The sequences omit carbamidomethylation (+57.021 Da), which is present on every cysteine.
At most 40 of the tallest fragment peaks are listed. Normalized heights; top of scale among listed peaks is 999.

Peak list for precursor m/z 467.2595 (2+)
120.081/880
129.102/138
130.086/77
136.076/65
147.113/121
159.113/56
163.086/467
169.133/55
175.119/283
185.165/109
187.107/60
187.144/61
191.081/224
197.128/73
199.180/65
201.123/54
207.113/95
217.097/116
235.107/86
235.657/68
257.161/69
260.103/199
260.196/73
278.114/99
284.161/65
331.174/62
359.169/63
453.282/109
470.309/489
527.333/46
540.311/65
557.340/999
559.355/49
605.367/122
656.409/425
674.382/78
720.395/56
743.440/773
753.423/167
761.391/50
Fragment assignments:
imm(F)	120.081
internal-SV-CO	159.113
a1	163.086
internal-PV-CO	169.133
y1	175.119
internal-SV	187.107
b1	191.081
internal-PV	197.128
y4++	235.657
y2-NH3	257.161
b2-H2O	260.103
b2	278.114
internal-VSP	284.161
b3-H2O	359.169
y4-NH3	453.282
y4	470.309
y5-NH3	540.311
y5	557.340
y6	656.409
y7	743.440
Sequence: [Carbamyl]-FSVSPVVR
Estimated confidence: 99%
Modifications: carbamylation on the N-terminus; Calculated mass: 932.5080 Da; Mass error: -3.8 ppm; Bond coverage: 5 of 7; Protein match: Elongation factor 2 (EEF2, P13639); Residues: 499-506; Protein's organism: Homo sapiens; Order taken from the database: P5-V7

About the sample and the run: organism=Homo sapiens. The sample: run type: fraction series; strain: HEK293; material: cells; dose: 250 µg peptide; fraction: 05. Enzyme used for proteolysis: trypsin. MS/MS fragmentation: HCD.